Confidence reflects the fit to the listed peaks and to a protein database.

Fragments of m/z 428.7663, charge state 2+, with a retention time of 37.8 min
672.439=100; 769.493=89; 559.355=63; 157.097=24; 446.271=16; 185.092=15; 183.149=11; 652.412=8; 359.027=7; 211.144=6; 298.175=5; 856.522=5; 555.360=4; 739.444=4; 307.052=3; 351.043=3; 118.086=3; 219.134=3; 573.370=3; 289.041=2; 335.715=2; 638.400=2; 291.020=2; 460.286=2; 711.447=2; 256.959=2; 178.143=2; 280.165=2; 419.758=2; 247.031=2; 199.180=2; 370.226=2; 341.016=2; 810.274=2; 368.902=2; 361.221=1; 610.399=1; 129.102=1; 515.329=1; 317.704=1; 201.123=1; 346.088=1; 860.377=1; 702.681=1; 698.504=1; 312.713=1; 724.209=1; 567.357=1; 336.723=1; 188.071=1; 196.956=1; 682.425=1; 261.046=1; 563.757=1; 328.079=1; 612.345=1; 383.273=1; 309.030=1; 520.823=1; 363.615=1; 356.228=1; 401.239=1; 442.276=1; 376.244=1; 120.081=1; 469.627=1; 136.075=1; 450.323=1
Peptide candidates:
* SPLIRATV (prob. 99%)
PTMs: none
Theoretical neutral mass: 855.5178 Da
Precursor error: +0.3 ppm
Intensity explained: 84%
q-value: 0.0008
Protein's organism: Homo sapiens
Ions assigned:
118.086,y(1)
157.097,a(2)
183.149,int PL-28
185.092,b(2)
201.123,y(2)-18
211.144,int PL
219.134,y(2)
280.165,b(3)-18
298.175,b(3)
336.723,y(6)^2
361.221,b(7)-18^2
370.226,b(7)^2
376.244,y(7)-18^2
383.273,int LIR
419.758,precursor-18^2
442.276,int IRAT
446.271,y(4)
559.355,y(5)
567.357,b(5)
610.399,a(6)
638.400,b(6)
652.412,int PLIRAT
672.439,y(6)
711.447,a(7)
739.444,b(7)
769.493,y(7)
856.522,precursor

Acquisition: This sample is of Homo sapiens origin. Experimental condition: strain: C8166; material: T cell line cells; treatment: HIV-1 IIIB infection; extract: HLA class I-bound peptides (W6/32 immunoprecipitation). The workflow contained no protease digestion step. Data acquired on Orbitrap Fusion Lumos.